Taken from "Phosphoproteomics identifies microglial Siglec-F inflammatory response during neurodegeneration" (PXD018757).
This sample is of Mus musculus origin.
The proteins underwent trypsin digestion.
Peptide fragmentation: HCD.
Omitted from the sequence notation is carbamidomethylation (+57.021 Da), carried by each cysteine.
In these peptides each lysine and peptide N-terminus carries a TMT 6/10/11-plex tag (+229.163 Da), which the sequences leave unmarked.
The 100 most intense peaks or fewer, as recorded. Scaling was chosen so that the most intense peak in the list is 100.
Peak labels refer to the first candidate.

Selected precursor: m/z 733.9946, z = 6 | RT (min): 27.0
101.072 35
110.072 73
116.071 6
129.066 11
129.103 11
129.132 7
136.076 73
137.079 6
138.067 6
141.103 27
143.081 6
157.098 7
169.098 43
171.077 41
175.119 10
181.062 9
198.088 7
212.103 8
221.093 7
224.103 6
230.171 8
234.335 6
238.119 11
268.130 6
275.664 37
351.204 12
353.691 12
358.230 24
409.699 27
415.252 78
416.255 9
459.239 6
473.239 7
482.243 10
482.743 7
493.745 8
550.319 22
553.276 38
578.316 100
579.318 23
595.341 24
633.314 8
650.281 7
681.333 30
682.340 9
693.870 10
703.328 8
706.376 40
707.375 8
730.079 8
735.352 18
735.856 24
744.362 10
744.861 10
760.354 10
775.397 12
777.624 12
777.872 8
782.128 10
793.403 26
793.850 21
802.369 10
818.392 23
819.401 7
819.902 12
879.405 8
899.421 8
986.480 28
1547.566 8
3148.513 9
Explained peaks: 175.119 is y1, 553.276 is y5, 681.333 is y6, 818.392 is y7, 409.699 is y7(2+), 986.480 is y9, 493.745 is y9(2+), 358.230 is b1, 415.252 is b2, 578.316 is b3, 706.376 is b4, 793.403 is b5, 744.362 is y14-H3PO4(2+), 775.397 is b5-H2O, 550.319 is a3, 129.066 is int. GA, 141.103 is int. PA-CO, 169.098 is int. PA, 221.093 is int. GY, 101.072 is immonium Q, 110.072 is immonium H, 136.076 is immonium Y, 230.171 is intact tag, 129.132 is tag reporter, 137.079 is immonium Y iso1, 416.255 is b2 iso1, 579.318 is b3 iso1, 682.340 is y6 iso1, 707.375 is b4 iso1, 744.861 is y14-H3PO4(2+) iso1, 819.401 is y7 iso1
Shortlist: {"QGYQSTS(+79.97)PALS(+79.97)PTHQNSHYRPSPPHTS(+79.97)PAHQGASYR": "45%", "QGYQST(+79.97)SPALS(+79.97)PTHQNSHYRPSPPHTS(+79.97)PAHQGASYR": "10%", "QGYQST(+79.97)S(+79.97)PALSPTHQNSHYRPSPPHTS(+79.97)PAHQGASYR": "5%", "QGYQSTS(+79.97)PALS(+79.97)PTHQNSHYRPSPPHT(+79.97)SPAHQGASYR": "5%", "another sequence or form": "35%"}